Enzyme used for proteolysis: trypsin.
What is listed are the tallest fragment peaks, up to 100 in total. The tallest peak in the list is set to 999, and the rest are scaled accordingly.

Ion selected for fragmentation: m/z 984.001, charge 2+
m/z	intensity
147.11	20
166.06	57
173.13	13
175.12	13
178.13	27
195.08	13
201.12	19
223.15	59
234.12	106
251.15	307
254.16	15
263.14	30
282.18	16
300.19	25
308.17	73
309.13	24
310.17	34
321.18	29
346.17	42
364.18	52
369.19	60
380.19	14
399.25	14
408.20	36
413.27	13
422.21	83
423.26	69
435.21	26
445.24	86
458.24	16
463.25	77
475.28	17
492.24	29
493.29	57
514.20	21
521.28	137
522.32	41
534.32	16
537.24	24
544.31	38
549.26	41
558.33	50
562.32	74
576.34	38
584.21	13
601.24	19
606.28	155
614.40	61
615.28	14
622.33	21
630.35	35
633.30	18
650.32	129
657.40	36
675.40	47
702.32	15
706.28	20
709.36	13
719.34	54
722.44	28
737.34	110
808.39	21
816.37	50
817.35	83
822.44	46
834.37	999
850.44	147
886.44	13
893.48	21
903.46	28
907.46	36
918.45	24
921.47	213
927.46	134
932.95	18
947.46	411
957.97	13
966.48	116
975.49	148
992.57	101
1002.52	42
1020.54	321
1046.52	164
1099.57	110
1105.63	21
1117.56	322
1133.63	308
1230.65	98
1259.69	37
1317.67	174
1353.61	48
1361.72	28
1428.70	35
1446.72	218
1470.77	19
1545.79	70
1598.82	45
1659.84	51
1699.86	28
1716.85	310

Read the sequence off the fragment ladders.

Neutral mass 1965.987 Da (precursor m/z 984.001, 2+).

y series, C-terminal end first, starting from the mass of water plus a proton (19.018):
y1 147.11: +128.09 = K
y3 321.18: +174.07 = tentatively S + S
y5 492.24: +171.06 = a gap consistent with G + N
y6 549.26: +57.02 = G
y7 606.28: +57.02 = G
y9 834.37: +228.09 = a gap consistent with M + P, or N + N
y10 947.46: +113.09 = L/I
y11 1046.52: +99.06 = V
y12 1117.56: +71.04 = A
y13 1230.65: +113.09 = L/I
y14 1317.67: +87.02 = S
y15 1446.72: +129.05 = E
y16 1545.79: +99.07 = V
y17 1659.84: +114.05 = N
y18 1716.85: +57.01 = G
From the final y ion to the full peptide (MH+): 250.14 = a gap consistent with H + L/I

From a start of one proton (1.007), the b ions read from the N-terminal end:
b2 251.15: +250.14 = a gap consistent with H + L/I
b3 308.17: +57.02 = G
b4 422.21: +114.04 = N
b5 521.28: +99.07 = V
b6 650.32: +129.04 = E
b8 850.44: +200.12 = a gap consistent with L/I + S, or T + V
b9 921.47: +71.03 = A
b10 1020.54: +99.07 = V
b11 1133.63: +113.09 = L/I
b13 1361.72: +228.09 = a gap consistent with M + P, or N + N

These singly charged ions give only part of the sequence: (250.14 Da)GNVESLAVL(228.09 Da)GG(171.06 Da)(174.07 Da)K. Each L may be isoleucine.

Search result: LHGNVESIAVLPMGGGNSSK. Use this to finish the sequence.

LH weighs 250.143, for the gap of 250.14.
PM weighs 228.093, for the gap of 228.09.
GN weighs 171.064, for the gap of 171.06.
SS weighs 174.064, for the gap of 174.07.
Calculated mass 1965.994 Da; observed 1965.987 Da.

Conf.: firm, 99%
Labelled peaks:
m/z 147.11: y1
m/z 223.15: a2
m/z 251.15: b2
m/z 308.17: b3
m/z 321.18: y3
m/z 408.20: int. HGNV
m/z 422.21: b4
m/z 492.24: y5
m/z 493.29: a5
m/z 514.20: int. PMGGGN
m/z 521.28: b5
m/z 549.26: y6
m/z 606.28: y7
m/z 622.33: a6
m/z 633.30: b6-NH3
m/z 650.32: b6
m/z 719.34: b7-H2O
m/z 816.37: y9-H2O
m/z 817.35: y9-NH3
m/z 822.44: a8
m/z 834.37: y9
m/z 850.44: b8
m/z 893.48: a9
m/z 903.46: b9-H2O
m/z 918.45: y19-H2O++
m/z 921.47: b9
m/z 927.46: y19++
m/z 947.46: y10
m/z 975.49: p-NH3++
m/z 1020.54: b10
m/z 1046.52: y11
m/z 1105.63: a11
m/z 1117.56: y12
m/z 1133.63: b11
m/z 1230.65: y13
m/z 1317.67: y14
m/z 1361.72: b13
m/z 1428.70: y15-H2O
m/z 1446.72: y15
m/z 1545.79: y16
m/z 1659.84: y17
m/z 1716.85: y18